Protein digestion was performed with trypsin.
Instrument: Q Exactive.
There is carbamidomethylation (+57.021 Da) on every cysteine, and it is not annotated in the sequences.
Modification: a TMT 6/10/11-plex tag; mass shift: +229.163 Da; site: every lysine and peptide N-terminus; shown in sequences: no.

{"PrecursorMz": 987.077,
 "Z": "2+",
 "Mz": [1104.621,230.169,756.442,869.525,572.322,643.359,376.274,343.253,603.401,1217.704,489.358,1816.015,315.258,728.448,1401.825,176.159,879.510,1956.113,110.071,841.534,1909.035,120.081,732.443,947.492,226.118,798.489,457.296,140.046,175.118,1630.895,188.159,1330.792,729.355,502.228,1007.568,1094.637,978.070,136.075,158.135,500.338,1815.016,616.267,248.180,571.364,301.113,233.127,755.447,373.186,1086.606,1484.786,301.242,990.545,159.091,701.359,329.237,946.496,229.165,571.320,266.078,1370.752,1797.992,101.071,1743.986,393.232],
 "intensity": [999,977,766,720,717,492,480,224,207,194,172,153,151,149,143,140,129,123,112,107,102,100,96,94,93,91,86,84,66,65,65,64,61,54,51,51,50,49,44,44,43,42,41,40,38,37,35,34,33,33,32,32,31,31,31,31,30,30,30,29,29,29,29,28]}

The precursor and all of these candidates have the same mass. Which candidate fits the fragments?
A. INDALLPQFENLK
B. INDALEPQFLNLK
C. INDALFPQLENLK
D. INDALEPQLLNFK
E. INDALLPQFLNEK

Option: A; peptide: INDALLPQFENLK. b and y ions that find a matching peak: 20 for A, 14 for B, 15 for C, 10 for D and 16 for E.

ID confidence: 99%
Ion assignments: 101.071 = Q immonium, 120.081 = F immonium, 226.118 = int(PQ), 230.169 = tag ion, 301.113 = int(NDA), 315.258 = a1, 343.253 = b1, 373.186 = int(PQF), 376.274 = y1, 457.296 = b2, 489.358 = y2, 502.228 = int(PQFE), 572.322 = b3, 603.401 = y3, 616.267 = int(PQFEN), 643.359 = b4, 728.448 = a5, 729.355 = int(PQFENL), 732.443 = y4, 756.442 = b5, 841.534 = a6, 869.525 = b6, 879.510 = y5, 978.070 = precursor-H2O 2+, 990.545 = y6-NH3, 1007.568 = y6, 1086.606 = y7-H2O, 1094.637 = b8, 1104.621 = y7, 1217.704 = y8, 1330.792 = y9, 1370.752 = b10, 1401.825 = y10, 1484.786 = b11, 1630.895 = y12